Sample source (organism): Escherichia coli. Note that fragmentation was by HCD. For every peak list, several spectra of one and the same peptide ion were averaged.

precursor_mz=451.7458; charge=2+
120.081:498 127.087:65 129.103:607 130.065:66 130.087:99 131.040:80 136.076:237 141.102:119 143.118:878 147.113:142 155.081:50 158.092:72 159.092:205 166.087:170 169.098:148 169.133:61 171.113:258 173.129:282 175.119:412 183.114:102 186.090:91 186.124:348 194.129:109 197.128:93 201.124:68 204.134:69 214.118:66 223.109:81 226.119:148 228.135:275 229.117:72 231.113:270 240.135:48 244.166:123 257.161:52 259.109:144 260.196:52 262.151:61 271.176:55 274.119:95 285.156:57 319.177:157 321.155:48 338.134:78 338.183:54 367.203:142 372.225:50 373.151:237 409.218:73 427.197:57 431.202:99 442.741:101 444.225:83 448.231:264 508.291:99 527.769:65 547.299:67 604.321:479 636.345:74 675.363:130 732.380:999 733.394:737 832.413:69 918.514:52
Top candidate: GLGAGVWSR
Posterior probability: 99%
Modifications: none; Protein match: Aldehyde dehydrogenase B (aldB, P37685); Species: Escherichia coli; Order not fixed by the main ion series: G1-L2
Assignments:
  175.12 y1
  262.15 y2
  448.23 y3
  547.30 y4
  604.32 y5
  675.36 y6
  338.18 y6^2
  732.38 y7
  171.11 b2
  228.14 b3
  158.09 y1-17
  431.20 y3-17
  143.12 a2
  442.74 prec-18^2
  186.09 int. GAG
  285.16 int. GAGV
  159.09 imm(W)
  733.39 y7 13C